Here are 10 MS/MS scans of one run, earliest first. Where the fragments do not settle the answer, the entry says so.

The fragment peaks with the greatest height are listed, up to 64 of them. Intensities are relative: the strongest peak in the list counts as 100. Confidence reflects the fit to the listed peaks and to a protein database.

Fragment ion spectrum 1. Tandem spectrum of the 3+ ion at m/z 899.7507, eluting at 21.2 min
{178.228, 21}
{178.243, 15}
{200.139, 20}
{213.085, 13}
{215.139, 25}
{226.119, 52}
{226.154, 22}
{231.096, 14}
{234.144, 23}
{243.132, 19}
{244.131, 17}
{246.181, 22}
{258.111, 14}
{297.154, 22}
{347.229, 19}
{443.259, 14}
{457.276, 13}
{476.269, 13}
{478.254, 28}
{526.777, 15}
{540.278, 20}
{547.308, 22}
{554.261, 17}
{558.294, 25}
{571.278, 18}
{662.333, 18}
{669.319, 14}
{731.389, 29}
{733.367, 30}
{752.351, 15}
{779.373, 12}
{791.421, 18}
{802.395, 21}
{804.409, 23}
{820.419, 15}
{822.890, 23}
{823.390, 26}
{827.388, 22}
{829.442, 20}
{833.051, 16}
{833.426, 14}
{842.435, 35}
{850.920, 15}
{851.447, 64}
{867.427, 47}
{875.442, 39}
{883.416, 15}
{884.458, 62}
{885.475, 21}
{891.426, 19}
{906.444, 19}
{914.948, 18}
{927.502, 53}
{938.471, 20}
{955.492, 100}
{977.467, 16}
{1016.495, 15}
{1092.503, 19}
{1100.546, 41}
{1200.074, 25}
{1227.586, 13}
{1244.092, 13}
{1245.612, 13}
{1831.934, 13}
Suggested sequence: KTARPNSEAPLS(ph)GSEDADDSNKLSK (45%); or KTARPNSEAPLSGS(ph)EDADDSNKLSK (45%)
Protein: Eukaryotic translation initiation factor 5B (Eif5b, Q05D44)
Labelled peaks for the first candidate: b9 = 955.492, b8 = 884.458, a9 = 927.502, b8-NH3 = 867.427, b9(2+) = 478.254, y16-H3PO4(2+) M+1 = 823.390, y2 = 234.144, y16-H3PO4(2+) = 822.890, b9-NH3 = 938.471, y8 = 906.444, y3 = 347.229, y10 = 1092.503, y7 = 791.421, b10(2+) = 526.777, int. SNKL = 443.259

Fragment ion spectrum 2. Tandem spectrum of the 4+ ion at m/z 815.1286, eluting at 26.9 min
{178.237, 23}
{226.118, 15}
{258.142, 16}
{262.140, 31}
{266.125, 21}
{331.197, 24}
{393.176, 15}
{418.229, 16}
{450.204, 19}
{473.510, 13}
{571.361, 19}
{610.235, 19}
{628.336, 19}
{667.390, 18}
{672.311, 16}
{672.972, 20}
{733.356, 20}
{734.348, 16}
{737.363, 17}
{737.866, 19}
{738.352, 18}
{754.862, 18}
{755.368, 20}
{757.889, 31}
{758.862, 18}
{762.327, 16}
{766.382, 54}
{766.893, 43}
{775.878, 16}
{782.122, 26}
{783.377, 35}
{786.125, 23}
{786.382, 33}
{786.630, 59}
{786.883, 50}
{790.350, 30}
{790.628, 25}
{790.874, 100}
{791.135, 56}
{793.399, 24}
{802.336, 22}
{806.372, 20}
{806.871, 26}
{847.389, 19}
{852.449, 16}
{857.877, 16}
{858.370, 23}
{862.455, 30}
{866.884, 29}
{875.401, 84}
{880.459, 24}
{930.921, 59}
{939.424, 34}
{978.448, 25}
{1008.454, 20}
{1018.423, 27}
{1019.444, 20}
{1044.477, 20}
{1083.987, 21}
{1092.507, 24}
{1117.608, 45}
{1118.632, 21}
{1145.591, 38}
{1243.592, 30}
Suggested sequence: GSS(ph)PIRGVSGPPAHQGLGGPGHRPSSHC(cam)GMDK (55%); or GSSPIRGVS(ph)GPPAHQGLGGPGHRPSSHC(cam)GMDK (15%); or GS(ph)SPIRGVSGPPAHQGLGGPGHRPSSHC(cam)GMDK (15%)
Protein: Tsc22 domain family, member 4 (Tsc22d4, D3YZZ4)
Labelled peaks for the first candidate: y17(2+) = 875.401, y18-NH3(2+) = 930.921, b13-H3PO4 = 1145.591, b16(2+) = 783.377, y18(2+) = 939.424, y2 = 262.140, y15(2+) = 790.350, b13 = 1243.592, y17-NH3(2+) = 866.884, y9 = 1018.423, parent-H3PO4(4+) = 790.628, b10 = 978.448, b10-H3PO4 = 880.459, b15(2+) M+1 = 755.368, y4 = 450.204, y5 = 610.235, b15(2+) = 754.862, y29(4+) = 737.363, y19(3+) = 672.311, y3 = 393.176

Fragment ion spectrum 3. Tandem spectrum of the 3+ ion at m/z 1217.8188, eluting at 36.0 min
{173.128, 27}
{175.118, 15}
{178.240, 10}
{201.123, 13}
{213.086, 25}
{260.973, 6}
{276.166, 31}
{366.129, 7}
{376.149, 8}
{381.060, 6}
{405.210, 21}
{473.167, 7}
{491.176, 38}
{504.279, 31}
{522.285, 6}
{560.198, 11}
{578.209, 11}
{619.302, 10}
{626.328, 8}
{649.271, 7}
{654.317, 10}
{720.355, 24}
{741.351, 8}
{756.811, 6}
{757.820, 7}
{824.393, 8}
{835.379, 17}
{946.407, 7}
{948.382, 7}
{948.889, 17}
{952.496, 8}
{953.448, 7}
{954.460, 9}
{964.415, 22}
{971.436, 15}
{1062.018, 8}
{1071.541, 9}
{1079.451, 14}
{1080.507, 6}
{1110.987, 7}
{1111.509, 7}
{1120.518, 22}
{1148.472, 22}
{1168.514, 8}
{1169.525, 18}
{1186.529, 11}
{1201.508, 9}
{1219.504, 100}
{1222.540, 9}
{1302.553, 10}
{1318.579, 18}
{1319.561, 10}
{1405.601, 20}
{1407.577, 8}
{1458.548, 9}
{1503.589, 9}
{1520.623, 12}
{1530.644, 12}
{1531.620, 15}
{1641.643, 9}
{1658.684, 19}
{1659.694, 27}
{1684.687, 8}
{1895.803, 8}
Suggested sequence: TVSTQHSTESQDNDQPDYDSVAS(ph)DEDTDVETR (99%)
Mods: phosphorylation on S23 | Matched intensity: 75% | Protein: ARF GTPase-activating protein GIT2 (Git2, Q9JLQ2)
Labelled peaks: y11-H3PO4 = 1219.504, int. PDYD = 491.176, y2 = 276.166, y4 = 504.279, b15 M+1 = 1659.694, a2 = 173.128, int. PD = 213.086, y6 = 720.355, y10-H3PO4 = 1148.472, y8 = 964.415, y3 = 405.210, y13-H3PO4 = 1405.601, b15 = 1658.684, y12-H3PO4 = 1318.579, b11-NH3 = 1169.525, y7 = 835.379, b9 = 971.436, y1 = 175.118, y9 = 1079.451, b2 = 201.123, y14-H3PO4 = 1520.623, b14 = 1530.644, int. PDYDS = 578.209, b11 = 1186.529, y5 = 619.302, b6 = 654.317, y13 = 1503.589, b15-NH3 = 1641.643, int. PDY = 376.149, y17-H3PO4 = 1895.803, b7 = 741.351, a6 = 626.328, b8-H2O = 824.393, b11-H2O = 1168.514, y8-H2O = 946.407, y17-H3PO4(2+) = 948.382, int. YDS = 366.129, b9-H2O = 953.448, b14-H2O(2+) = 756.811

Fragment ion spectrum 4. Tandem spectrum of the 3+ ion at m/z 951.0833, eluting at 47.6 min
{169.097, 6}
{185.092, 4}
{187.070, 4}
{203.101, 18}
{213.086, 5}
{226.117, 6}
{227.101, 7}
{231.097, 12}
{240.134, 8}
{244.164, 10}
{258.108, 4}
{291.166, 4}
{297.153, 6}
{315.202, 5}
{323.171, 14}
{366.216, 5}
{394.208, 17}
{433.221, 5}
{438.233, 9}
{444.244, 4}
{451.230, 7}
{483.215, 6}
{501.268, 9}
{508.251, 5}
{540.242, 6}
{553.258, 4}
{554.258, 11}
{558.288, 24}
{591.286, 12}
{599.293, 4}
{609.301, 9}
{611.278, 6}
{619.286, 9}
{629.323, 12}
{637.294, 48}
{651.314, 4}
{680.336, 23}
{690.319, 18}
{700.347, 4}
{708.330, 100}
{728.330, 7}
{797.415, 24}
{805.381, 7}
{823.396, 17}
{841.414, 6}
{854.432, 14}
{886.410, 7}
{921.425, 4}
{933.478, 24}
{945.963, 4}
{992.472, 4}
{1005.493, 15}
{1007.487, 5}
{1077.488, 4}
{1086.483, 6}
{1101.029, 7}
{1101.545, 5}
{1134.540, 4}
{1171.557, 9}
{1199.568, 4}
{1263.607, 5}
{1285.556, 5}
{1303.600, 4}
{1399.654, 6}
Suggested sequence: TEGDSPAAALS(ph)PQM(ox)HQEPVQQDFSGK (50%); or TEGDS(ph)PAAALSPQM(ox)HQEPVQQDFSGK (35%)
Protein: Ankyrin-2 (Ank2, Q8C8R3)
Labelled peaks for the first candidate: a2 = 203.101, y9 = 1005.493, b2 = 231.097, y4 = 438.233, y15(2+) = 886.410, y12 = 1399.654, b2-H2O = 213.086, y3 = 291.166, y5 = 553.258, y10 = 1134.540

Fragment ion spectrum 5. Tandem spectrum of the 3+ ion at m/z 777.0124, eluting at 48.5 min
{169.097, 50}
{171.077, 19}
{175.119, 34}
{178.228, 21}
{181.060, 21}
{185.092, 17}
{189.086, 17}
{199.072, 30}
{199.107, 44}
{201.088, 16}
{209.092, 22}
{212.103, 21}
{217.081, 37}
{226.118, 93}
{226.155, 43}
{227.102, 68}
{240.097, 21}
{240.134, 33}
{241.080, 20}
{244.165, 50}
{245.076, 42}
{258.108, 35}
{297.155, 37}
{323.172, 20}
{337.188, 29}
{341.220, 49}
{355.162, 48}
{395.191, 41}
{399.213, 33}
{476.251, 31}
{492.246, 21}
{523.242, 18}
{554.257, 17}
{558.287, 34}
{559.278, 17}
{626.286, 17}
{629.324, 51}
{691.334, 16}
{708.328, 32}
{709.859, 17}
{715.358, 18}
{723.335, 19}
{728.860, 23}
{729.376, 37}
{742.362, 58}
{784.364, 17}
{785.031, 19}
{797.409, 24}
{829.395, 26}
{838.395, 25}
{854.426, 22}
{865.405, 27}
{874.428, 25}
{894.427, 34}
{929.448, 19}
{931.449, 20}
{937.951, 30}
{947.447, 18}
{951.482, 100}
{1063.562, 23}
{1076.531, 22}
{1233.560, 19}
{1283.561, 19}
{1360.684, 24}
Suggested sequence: DELSLEDSSRGES(ph)PVTADVSR (45%); or DELSLEDSSRGESPVT(ph)ADVSR (20%); or DELSLEDS(ph)SRGESPVTADVSR (10%); or DELSLEDSS(ph)RGESPVTADVSR (5%); or other (20%)
Protein: Stromal interaction molecule 2 (Stim2, P83093)
Labelled peaks for the first candidate: b2 = 245.076, a2 = 217.081, y7-H2O = 729.376, y1 = 175.119, b5 = 558.287, y4 = 476.251, y14-H3PO4(2+) = 715.358

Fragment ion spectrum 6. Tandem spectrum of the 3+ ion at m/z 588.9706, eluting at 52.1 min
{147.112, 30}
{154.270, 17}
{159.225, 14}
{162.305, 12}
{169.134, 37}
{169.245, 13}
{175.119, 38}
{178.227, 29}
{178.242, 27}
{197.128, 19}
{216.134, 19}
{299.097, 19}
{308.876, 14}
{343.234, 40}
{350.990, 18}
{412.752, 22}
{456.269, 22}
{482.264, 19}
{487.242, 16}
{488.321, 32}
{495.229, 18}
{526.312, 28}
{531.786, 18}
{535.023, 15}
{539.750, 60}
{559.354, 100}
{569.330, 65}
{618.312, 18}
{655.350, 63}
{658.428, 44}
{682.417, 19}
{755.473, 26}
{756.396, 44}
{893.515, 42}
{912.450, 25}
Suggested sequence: RQGLAETSS(ph)PVAISLR (95%)
Mods: phosphorylation on S9 | Matched intensity: 48% | Protein: Pericentriolar material 1 protein (Pcm1, Q9R0L6)
Labelled peaks: y5 = 559.354, b6 = 655.350, b7 = 756.396, y6 = 658.428, y1 = 175.119, int. PV-CO = 169.134, y4 = 488.321, b5 = 526.312, y7 = 755.473, b9-H3PO4 = 912.450, y8-H3PO4(2+) = 412.752, y9-H3PO4(2+) = 456.269, int. PV = 197.128

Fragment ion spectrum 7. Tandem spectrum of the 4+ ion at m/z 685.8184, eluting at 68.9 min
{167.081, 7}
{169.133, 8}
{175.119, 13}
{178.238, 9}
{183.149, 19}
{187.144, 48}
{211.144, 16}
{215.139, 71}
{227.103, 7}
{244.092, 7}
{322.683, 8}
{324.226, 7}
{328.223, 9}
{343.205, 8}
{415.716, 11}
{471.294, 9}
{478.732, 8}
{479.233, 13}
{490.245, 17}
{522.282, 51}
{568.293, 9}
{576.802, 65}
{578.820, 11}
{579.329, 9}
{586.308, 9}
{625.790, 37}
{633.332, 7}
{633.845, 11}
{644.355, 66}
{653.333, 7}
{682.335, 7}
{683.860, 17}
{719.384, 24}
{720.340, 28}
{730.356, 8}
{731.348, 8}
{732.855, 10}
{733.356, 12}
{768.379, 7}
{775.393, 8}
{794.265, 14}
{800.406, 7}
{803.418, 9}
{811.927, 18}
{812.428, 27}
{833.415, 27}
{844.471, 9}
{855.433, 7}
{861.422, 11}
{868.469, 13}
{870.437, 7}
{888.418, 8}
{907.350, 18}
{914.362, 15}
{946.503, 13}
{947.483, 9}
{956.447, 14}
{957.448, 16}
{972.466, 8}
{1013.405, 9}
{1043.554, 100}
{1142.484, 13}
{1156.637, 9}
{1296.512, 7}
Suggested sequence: SSSC(cam)GDAELLGQATLPVGS(ph)PSRPMSR (80%); or SSSC(cam)GDAELLGQATLPVGSPS(ph)RPMSR (10%)
Protein: Phospholipid transfer protein C2CD2L (C2cd2l, Q80X80)
Labelled peaks for the first candidate: y11-H3PO4(2+) = 576.802, y11(2+) = 625.790, y7-H2O = 812.428, y14-H3PO4(2+) = 719.384, y16-H3PO4(2+) = 811.927, b9 = 907.350, y4 = 490.245, y13-H3PO4(2+) = 683.860, b8 = 794.265, y1 = 175.119, y17-H3PO4(2+) = 868.469, y13(2+) M+1 = 733.356, y7(2+) = 415.716, y13(2+) = 732.855, y12(2+) = 682.335, b3-H2O = 244.092, y14(2+) = 768.379
Likely co-fragmented peptide: TIIPLISQC(cam)TPK, charge 2, m/z 685.89; its peaks: b2 = 215.139, b3 = 328.223, y6 = 720.340, y7 = 833.415, y8 = 946.503, y9 = 1043.554, y10 = 1156.637

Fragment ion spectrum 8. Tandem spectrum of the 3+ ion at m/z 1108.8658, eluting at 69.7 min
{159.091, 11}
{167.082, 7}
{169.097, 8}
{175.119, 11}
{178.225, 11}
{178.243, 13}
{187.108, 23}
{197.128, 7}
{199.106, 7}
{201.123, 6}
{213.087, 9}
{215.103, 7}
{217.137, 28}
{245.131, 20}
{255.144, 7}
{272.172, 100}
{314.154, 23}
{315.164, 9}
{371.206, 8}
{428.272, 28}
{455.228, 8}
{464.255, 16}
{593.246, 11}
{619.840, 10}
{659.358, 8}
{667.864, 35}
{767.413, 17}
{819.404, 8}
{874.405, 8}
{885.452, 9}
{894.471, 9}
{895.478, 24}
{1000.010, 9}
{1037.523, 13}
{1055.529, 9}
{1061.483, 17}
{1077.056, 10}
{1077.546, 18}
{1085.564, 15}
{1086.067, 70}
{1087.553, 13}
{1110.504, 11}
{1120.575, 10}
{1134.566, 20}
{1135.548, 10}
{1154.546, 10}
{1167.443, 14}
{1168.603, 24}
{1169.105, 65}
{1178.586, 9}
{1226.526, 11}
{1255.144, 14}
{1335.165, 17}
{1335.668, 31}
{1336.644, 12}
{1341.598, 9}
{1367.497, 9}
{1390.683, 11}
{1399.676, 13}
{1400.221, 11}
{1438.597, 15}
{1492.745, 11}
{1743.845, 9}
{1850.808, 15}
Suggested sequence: MLSVQC(cam)ATPS(ph)PPTSPASPTPPVNPLSSDRPR (80%); or other (20%)
Labelled peaks: y2 = 272.172, y23-H3PO4(2+) M+1 = 1169.105, y12(2+) = 667.864, y3 = 428.272, a2 = 217.137, y23-H3PO4(2+) = 1168.603, b3-H2O = 314.154, b2 = 245.131, y8(2+) = 464.255, y21(2+) = 1085.564, y1 = 175.119, y21-NH3(2+) = 1077.056, y17(2+) = 894.471, int. SVQ = 315.164, y2-NH3 = 255.144

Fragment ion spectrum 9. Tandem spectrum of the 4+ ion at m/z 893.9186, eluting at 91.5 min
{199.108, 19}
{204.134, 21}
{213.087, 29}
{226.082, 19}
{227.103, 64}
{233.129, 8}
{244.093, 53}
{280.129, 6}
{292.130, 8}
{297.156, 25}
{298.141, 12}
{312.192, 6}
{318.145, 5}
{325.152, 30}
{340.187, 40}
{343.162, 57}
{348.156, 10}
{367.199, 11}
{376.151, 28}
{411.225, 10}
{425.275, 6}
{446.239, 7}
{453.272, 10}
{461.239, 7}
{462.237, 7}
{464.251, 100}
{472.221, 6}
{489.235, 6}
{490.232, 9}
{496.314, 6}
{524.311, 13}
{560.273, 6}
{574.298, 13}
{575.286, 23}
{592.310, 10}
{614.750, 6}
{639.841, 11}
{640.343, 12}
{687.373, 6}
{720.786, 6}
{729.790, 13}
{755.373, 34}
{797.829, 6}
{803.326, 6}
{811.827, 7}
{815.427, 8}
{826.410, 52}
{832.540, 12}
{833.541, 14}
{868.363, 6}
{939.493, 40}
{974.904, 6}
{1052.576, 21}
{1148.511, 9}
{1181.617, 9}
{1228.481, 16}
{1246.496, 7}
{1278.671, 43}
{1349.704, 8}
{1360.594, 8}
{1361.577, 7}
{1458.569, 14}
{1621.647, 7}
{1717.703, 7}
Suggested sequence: ENVFPGS(ph)TTRTFC(cam)GTPDYIAPEIIAYQPYGK (30%); or ENVFPGSTTRTFC(cam)GT(ph)PDYIAPEIIAYQPYGK (20%); or ENVFPGST(ph)TRTFC(cam)GTPDYIAPEIIAYQPYGK (15%); or ENVFPGSTT(ph)RTFC(cam)GTPDYIAPEIIAYQPYGK (15%); or other (20%)
Labelled peaks for the first candidate: y4 = 464.251, int. PE = 227.103, b3 = 343.162, b2 = 244.093, y7 = 826.410, y11 = 1278.671, y8 = 939.493, int. PEI = 340.187, y6 = 755.373, b3-H2O = 325.152, int. PD = 213.087, int. PDY = 376.151, y5-NH3 = 575.286, y9 = 1052.576, y2 = 204.134, int. TP = 199.108, b2-H2O = 226.082, int. PEIIA = 524.311, int. APE = 298.141, y11(2+) M+1 = 640.343, y11(2+) = 639.841, y3 = 367.199, int. IAPE = 411.225, int. PEII = 453.272, y5 = 592.310, b4 = 490.232, y10 = 1181.617, int. YQ = 292.130, y12 = 1349.704, a4 = 462.237, b15-H2O = 1717.703, y4-H2O = 446.239, int. PDYIA = 560.273, int. PDYI = 489.235, b4-H2O = 472.221, b15(2+) = 868.363, int. PEIIAY = 687.373, int. APE-H2O = 280.129, int. PYG = 318.145

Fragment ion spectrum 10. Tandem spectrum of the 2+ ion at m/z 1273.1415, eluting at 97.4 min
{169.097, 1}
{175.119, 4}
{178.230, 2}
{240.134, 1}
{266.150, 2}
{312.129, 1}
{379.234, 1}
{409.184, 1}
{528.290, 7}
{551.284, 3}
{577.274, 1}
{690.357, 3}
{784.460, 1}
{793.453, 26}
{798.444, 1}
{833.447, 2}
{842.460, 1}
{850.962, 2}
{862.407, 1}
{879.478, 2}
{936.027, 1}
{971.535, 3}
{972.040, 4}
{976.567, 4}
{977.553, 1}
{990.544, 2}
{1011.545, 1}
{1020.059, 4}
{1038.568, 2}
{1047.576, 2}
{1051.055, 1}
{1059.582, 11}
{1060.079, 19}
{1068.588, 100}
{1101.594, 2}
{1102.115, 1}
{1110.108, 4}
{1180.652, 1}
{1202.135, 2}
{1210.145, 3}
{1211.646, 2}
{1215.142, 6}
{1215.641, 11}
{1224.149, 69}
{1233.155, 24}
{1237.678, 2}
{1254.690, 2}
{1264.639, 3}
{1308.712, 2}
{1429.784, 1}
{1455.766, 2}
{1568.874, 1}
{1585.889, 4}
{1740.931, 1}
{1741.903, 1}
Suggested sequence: GGNT(ph)PPALGDLFAGGFPVLRPAGQR (90%)
Mods: phosphorylation on T4 | Matched intensity: 81% | Protein: WAS/WASL-interacting protein family member 3 (Wipf3, P0C7L0)
Labelled peaks: y21(2+) = 1068.588, parent-H3PO4(2+) = 1224.149, y15(2+) = 793.453, y21-NH3(2+) = 1060.079, y21-H2O(2+) = 1059.582, y5 = 528.290, y9-NH3 = 976.567, y15 = 1585.889, y20(2+) = 1020.059, y22-H3PO4(2+) = 1110.108, y1 = 175.119, y19(2+) M+1 = 972.040, b8-H3PO4 = 690.357, int. PPALGD = 551.284, y19(2+) = 971.535, parent-NH3(2+) = 1264.639, y13-NH3 = 1308.712, y12-NH3 = 1237.678, y17(2+) = 879.478, y14-NH3 = 1455.766, y12 = 1254.690, y16(2+) = 850.962, int. PPA = 266.150, int. PA = 169.097, y11-NH3 = 1180.652, y15-NH3 = 1568.874, b4-H3PO4 = 312.129, b10-H3PO4 = 862.407, y18(2+) = 936.027, y17-NH3 = 1740.931, y20-NH3(2+) = 1011.545, y16-NH3(2+) = 842.460, int. PPAL = 379.234, b7-H3PO4 = 577.274, b5-H3PO4 = 409.184

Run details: Sample from Mus musculus. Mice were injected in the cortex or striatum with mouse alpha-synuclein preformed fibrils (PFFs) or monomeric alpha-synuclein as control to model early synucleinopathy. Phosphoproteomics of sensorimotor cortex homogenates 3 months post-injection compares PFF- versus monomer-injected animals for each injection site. Sample details: strain: C57; material: sensorimotor cortex homogenate; treatment: alpha-synuclein preformed fibrils; time: 3 months post-injection; extract: phosphopeptide enrichment (PolyMAC). Digest: trypsin. Precursors were fragmented using HCD; instrument: Orbitrap Fusion Lumos.